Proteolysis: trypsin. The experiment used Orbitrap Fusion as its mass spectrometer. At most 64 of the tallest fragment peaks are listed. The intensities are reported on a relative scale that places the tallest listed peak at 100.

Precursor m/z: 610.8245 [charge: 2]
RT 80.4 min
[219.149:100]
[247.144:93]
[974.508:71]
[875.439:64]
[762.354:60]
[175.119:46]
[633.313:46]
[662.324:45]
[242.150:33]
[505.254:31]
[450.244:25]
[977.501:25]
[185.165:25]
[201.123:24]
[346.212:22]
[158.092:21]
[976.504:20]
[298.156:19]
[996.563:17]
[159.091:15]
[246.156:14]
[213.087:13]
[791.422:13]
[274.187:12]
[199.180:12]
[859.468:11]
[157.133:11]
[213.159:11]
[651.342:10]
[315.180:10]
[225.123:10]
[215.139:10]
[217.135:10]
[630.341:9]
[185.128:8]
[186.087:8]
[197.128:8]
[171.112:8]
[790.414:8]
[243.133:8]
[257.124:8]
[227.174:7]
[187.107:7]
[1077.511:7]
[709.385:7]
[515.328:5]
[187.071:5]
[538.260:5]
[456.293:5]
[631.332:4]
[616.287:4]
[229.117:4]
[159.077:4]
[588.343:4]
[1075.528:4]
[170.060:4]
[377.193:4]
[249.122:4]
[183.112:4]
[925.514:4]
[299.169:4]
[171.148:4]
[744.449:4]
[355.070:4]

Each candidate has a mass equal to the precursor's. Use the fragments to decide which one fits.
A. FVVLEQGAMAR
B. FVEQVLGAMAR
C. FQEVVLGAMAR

Select A (FVVLEQGAMAR).

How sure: 0.99
Annotation: {"y1": 175.119, "y2": 246.156, "y3": 377.193, "y5": 505.254, "y6": 633.313, "y7": 762.354, "y8": 875.439, "y9": 974.508, "b2": 247.144, "b3": 346.212, "b5": 588.343, "y1-NH3": 158.092, "y6-NH3": 616.287, "a2": 219.149, "internal VL-CO": 185.165, "internal QG": 186.087, "internal VL": 213.159, "internal LE-CO": 215.139, "internal LE-H2O": 225.123, "internal LE": 243.133, "internal QGA": 257.124}
Probable co-eluting peptide: LQWKPDFGAR, charge 2, m/z 609.32; its peaks: b2 242.150, y4 450.244, y6 662.324, y7 790.414, y8 976.504